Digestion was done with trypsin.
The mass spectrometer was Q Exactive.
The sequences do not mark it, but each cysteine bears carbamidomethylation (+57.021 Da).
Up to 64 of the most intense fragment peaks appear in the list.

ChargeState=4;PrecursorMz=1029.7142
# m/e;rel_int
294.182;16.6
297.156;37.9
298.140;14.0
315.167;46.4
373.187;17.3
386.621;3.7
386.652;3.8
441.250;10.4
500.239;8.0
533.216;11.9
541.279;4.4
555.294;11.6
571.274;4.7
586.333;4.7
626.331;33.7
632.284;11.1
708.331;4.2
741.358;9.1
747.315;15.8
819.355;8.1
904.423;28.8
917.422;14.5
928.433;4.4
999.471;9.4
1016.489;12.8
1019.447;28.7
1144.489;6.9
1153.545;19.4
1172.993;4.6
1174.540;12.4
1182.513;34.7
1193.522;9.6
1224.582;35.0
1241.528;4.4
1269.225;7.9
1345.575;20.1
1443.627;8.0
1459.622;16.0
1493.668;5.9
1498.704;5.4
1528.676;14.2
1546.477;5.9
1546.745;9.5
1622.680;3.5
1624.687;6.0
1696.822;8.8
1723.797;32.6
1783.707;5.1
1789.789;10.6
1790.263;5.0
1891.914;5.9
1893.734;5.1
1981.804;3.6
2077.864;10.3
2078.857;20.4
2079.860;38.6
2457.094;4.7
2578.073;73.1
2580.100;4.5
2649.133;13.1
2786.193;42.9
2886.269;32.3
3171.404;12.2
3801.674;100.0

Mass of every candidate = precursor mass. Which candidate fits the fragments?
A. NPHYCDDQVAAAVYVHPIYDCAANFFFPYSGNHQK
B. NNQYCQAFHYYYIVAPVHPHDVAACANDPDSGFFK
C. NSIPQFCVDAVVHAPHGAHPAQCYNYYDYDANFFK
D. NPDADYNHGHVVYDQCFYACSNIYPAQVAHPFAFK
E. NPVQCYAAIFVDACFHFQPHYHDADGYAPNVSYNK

NSIPQFCVDAVVHAPHGAHPAQCYNYYDYDANFFK, listed as C. The b and y ions that match come to 1 for A, 2 for B, 18 for C, 1 for D and 1 for E.

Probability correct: 98%
Fragment ions:
294.18 y2+
441.25 y3+
555.29 y4+
626.33 y5+
741.36 y6+
904.42 y7+
1019.45 y8+
1182.51 y9+
1345.58 y10+
1459.62 y11+
1622.68 y12+
1981.80 y15+
2078.86 y16+
2578.07 y21+
2649.13 y22+
2786.19 y23+
3801.67 y32+
315.17 b3+
1893.73 y14-NH3+
297.16 b3-H2O+
298.14 b3-NH3+
928.43 b8-H2O+
373.19 internal PQF
500.24 internal PHGAH
533.22 internal PQFC
632.28 internal PQFCV
747.32 internal PQFCVD
2079.86 y16+ isotope